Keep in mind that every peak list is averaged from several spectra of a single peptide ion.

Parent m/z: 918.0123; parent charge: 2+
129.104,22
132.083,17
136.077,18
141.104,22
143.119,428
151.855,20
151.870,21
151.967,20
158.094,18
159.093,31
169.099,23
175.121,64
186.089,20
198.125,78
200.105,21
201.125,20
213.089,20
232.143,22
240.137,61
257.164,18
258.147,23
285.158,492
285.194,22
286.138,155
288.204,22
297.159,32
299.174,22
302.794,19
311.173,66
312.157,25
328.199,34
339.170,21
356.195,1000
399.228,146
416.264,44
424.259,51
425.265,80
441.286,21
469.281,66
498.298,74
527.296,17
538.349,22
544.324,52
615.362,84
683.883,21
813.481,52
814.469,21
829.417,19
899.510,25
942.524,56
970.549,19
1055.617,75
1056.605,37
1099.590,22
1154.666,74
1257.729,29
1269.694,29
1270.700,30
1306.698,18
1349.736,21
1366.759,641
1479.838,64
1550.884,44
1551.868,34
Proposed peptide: [+57.0215]-LNALPDVLEQFIHLR
Conf.: 99%
Modifications: carbamidomethylation on the N-terminus
Cleavages seen: 12 of 14
Order taken from the database: L1-N2, Q10-F11
Peak annotations: 356.195 [b3] | 1366.759 [y11] | 285.158 [b2] | 143.119 [a1] | 425.265 [y3] | 1055.617 [y8] | 1154.666 [y9] | 469.281 [b4] | 1479.838 [y12] | 175.121 [y1] | 942.524 [y7] | 813.481 [y6] | 1550.884 [y13] | 1056.605 [y8 M+1] | 1551.868 [y13 M+1] | 328.199 [a3] | 1270.700 [y10 M+1] | 1269.694 [y10] | 312.157 [internal PDV] | 538.349 [y4] | 299.174 [internal NAL] | 288.204 [y2] | 683.883 [y11++] | 1349.736 [y11-NH3] | 441.286 [a4] | 339.170 [b3-NH3] | 186.089 [internal NA] | 213.089 [internal PD] | 158.094 [y1-NH3] | 257.164 [a2]

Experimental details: The sample was taken from Escherichia coli. Fragmentation used: HCD.